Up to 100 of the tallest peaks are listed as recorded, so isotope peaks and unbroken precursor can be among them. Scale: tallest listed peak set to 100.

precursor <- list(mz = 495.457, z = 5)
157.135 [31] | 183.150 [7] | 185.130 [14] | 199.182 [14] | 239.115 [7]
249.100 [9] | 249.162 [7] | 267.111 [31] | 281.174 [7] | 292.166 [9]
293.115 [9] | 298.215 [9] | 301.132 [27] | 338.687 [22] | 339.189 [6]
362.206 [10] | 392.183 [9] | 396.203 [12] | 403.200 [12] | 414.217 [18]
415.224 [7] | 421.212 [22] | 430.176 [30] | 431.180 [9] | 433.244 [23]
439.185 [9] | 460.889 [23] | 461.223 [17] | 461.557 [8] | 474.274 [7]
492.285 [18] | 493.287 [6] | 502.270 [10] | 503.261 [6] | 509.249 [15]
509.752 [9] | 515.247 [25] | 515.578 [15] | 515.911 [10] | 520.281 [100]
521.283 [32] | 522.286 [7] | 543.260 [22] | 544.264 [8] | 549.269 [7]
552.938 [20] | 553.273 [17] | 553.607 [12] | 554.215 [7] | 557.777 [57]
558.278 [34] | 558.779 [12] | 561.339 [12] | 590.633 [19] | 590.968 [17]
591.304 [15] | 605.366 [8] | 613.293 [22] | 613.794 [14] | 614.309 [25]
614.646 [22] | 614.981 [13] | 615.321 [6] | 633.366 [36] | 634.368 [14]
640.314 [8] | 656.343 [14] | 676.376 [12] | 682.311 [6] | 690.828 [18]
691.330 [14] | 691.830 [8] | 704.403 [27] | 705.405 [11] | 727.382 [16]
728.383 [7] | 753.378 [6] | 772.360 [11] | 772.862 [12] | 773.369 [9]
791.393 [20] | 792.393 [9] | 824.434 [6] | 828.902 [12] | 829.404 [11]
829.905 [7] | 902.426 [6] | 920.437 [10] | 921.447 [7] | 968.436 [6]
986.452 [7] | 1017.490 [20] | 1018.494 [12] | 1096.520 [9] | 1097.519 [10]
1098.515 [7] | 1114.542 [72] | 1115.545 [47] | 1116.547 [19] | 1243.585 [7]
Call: KYEVLALLYHEPPEDDKASQK
Confidence in the match: very high, 99%
Modifications: none
Molecular formula: C112H173N27O36
Calculated monoisotopic mass: 2472.2537 Da
Cleavages seen: 17 of 20
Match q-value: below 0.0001
Taxon: Sus scrofa
Observed mass: 2472.249 Da
Fragment annotation:
  157.135 internal-LA-CO
  185.130 internal-LA
  239.115 internal-HE-CO
  249.100 internal-HE-H2O
  267.111 internal-HE
  281.174 y5++
  292.166 b2+
  293.115 internal-YE
  298.215 internal-LAL
  301.132 internal-YH
  338.687 y6++
  339.189 y6++ isotope
  362.206 y3+
  392.183 internal-YEV
  396.203 y7++
  403.200 b3-H2O+
  414.217 internal-LYH
  415.224 internal-LYH isotope
  421.212 b3+
  430.176 internal-YHE
  431.180 internal-YHE isotope
  433.244 y4+
  439.185 internal-PPED
  460.889 y12+++
  461.223 y12+++ isotope
  461.557 y12+++ 2nd isotope
  492.285 a4+
  493.287 a4+ isotope
  502.270 b4-H2O+
  509.249 y9++
  509.752 y9++ isotope
  515.247 y13+++
  515.578 y13+++ isotope
  515.911 y13+++ 2nd isotope
  520.281 b4+
  521.283 b4+ isotope
  522.286 b4+ 2nd isotope
  543.260 internal-LYHE
  544.264 internal-LYHE isotope
  552.938 y14+++
  553.273 y14+++ isotope
  553.607 y14+++ 2nd isotope
  554.215 internal-PPEDD
  557.777 y10++
  558.278 y10++ isotope
  558.779 y10++ 2nd isotope
  561.339 y5+
  590.633 y15+++
  590.968 y15+++ isotope
  591.304 y15+++ 2nd isotope
  605.366 a5+
  613.293 y11-H2O++
  613.794 y11-H2O++ isotope
  614.309 y16+++
  614.646 y16+++ isotope
  614.981 y16+++ 2nd isotope
  615.321 y16+++ 3rd isotope
  633.366 b5+
  634.368 b5+ isotope
  682.311 y12-NH3++
  690.828 y12++
  691.330 y12++ isotope
  691.830 y12++ 2nd isotope
  704.403 b6+
  705.405 b6+ isotope
  772.360 y13++
  772.862 y13++ isotope
  773.369 y13++ 2nd isotope
  791.393 y7+
  792.393 y7+ isotope
  828.902 y14++
  829.404 y14++ isotope
  829.905 y14++ 2nd isotope
  902.426 y8-H2O+
  920.437 y8+
  921.447 y8+ isotope
  1017.490 y9+
  1018.494 y9+ isotope
  1097.519 y10-NH3+
  1098.515 y10-NH3+ isotope
  1114.542 y10+
  1115.545 y10+ isotope
  1116.547 y10+ 2nd isotope
  1243.585 y11+

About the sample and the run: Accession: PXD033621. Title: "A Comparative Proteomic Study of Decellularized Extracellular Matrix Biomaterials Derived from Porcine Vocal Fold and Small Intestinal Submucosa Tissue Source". Species: Sus scrofa. Digestion enzyme: trypsin. Measured on Orbitrap Fusion.